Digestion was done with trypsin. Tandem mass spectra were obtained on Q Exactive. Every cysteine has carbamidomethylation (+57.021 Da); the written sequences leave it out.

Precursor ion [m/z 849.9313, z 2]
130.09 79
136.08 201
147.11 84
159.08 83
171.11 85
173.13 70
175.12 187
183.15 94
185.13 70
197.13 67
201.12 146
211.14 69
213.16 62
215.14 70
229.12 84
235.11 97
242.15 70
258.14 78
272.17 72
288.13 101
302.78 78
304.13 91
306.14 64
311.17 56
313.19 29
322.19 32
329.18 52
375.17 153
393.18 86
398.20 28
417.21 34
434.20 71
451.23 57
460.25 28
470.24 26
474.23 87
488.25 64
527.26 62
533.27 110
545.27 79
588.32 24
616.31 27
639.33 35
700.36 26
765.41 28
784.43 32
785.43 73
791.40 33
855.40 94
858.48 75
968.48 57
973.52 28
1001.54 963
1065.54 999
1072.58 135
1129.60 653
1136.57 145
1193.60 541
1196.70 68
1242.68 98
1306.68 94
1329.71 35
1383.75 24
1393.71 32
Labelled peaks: [(175.12, "y1 +R"), (322.19, "y2 +F"), (639.33, "y5 +M[Oxidation]LG"), (855.40, "y7 +SE"), (968.48, "y8 +L"), (1065.54, "y9 +P"), (533.27, "y9^2+"), (1136.57, "y10 +A"), (1193.60, "y11 +G"), (1306.68, "y12 +L"), (1393.71, "y13 +S"), (159.08, "b2 +AS"), (306.14, "b3 +F"), (393.18, "b4 +S"), (791.40, "y7-CH4SO"), (1001.54, "y9-CH4SO"), (1072.58, "y10-CH4SO"), (1129.60, "y11-CH4SO"), (1242.68, "y12-CH4SO"), (1329.71, "y13-CH4SO"), (288.13, "b3-H2O"), (375.17, "b4-H2O"), (488.25, "b5-H2O"), (545.27, "b6-H2O"), (616.31, "b7-H2O"), (242.15, "internal-LGA"), (258.14, "internal-SLG"), (329.18, "internal-SLGA")]
Candidate: ASFSLGAPLSEM[Oxidation]LGFR
Estimated confidence: 0.99
PTMs: oxidation on M12
Theoretical neutral mass: 1697.8447 Da
Mass error: +2.0 ppm
Bonds covered: 11 of 15
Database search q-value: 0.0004